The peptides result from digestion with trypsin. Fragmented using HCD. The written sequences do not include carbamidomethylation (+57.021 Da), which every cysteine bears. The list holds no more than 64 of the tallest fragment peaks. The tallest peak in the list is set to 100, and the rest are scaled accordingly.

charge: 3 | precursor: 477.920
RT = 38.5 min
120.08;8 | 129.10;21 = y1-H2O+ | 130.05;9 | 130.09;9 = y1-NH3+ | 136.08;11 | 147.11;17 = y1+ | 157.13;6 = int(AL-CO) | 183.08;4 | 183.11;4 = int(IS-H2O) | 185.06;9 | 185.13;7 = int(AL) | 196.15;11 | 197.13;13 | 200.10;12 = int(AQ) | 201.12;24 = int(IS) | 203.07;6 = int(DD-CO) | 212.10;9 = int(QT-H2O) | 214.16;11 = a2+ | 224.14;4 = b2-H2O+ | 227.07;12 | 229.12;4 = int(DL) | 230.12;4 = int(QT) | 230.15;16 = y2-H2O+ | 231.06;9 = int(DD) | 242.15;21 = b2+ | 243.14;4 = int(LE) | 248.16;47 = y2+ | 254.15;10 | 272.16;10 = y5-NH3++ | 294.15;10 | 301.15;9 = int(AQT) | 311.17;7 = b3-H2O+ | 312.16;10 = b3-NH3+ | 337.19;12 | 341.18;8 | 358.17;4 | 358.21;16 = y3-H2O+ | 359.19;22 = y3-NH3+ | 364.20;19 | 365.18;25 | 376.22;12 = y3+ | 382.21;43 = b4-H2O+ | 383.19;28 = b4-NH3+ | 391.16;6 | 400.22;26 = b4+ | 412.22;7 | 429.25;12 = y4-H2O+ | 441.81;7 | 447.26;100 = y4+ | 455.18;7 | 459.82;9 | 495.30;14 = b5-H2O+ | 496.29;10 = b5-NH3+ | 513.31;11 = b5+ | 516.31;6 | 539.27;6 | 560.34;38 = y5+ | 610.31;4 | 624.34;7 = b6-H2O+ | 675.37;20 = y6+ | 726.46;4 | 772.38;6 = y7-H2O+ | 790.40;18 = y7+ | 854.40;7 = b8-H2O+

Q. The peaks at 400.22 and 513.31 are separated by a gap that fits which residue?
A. Observed 113.09, residue mass 113.08, matched to leucine or isoleucine (L/I).

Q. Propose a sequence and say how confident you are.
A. QISALEDDLAQTK, high